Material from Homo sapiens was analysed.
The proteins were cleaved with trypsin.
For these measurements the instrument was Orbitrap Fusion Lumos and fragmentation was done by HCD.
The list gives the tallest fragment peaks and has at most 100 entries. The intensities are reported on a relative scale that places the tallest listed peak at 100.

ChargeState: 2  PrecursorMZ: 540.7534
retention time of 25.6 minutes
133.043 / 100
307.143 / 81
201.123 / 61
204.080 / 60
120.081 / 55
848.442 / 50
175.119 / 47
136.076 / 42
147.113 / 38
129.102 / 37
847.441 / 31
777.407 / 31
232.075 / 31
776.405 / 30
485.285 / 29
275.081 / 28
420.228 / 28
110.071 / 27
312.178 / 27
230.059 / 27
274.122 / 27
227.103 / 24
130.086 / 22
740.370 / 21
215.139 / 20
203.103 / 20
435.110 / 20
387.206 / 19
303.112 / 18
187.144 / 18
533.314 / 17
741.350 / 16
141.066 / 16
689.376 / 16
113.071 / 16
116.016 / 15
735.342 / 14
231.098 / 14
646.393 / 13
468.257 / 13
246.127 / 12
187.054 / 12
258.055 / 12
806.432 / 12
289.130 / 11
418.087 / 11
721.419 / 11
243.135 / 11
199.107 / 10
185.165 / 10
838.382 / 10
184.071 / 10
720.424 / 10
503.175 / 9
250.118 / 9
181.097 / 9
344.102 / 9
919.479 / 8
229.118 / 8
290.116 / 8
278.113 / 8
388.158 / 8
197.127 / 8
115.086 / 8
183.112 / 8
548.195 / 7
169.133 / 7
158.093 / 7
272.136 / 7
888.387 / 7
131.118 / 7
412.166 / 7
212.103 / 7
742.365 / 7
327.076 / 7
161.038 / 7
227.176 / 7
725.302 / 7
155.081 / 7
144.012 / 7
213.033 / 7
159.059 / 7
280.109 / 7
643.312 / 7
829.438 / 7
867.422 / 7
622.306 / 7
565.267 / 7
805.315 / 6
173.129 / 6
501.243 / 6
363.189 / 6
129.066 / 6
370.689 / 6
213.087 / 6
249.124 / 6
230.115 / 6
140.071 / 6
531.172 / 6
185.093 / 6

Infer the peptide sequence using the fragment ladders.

Precursor neutral mass is 1079.492 Da (m/z 540.7534, charge state 2+).

The y ladder begins at 19.018 (water plus a proton) and is read from the C-terminus:
y1 147.113: +128.095 = K
y2 307.143: +160.030 = C(+57.02)
y3 420.228: +113.085 = L/I
y4 533.314: +113.086 = L/I
y5 646.393: +113.079 = L/I
y6 806.432: +160.039 = C(+57.02)
Between the last y ion and the whole peptide (MH+): 274.07 = possibly C(+57.02) + N (order not shown)

b series from the N-terminal end, starting value H+ (1.007):
b2 275.081: +274.074 = possibly C(+57.02) + N (order not shown)
b3 435.110: +160.029 = C(+57.02)
b4 548.195: +113.085 = L/I

Result: <274.074>C(+57.02)LLLC(+57.02)K, incomplete where a mass is shown. Read L as L or I.

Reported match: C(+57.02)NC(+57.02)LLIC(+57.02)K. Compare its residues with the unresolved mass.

Gap 274.074 -> C(+57.02)N (274.074)
The peptide's calculated mass is 1079.493 Da.

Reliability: 99%
Ions assigned: a1 = 133.043, y2 = 307.143, y1 = 147.113, y1-H2O = 129.102, b2 = 275.081, y3 = 420.228, y1-NH3 = 130.086, b3 = 435.110, int(C(+57.02)LL) = 387.206, y4 = 533.314, y5 = 646.393, b2-NH3 = 258.055, y6 = 806.432, b3-NH3 = 418.087, y2-NH3 = 290.116, b4 = 548.195, b4-NH3 = 531.172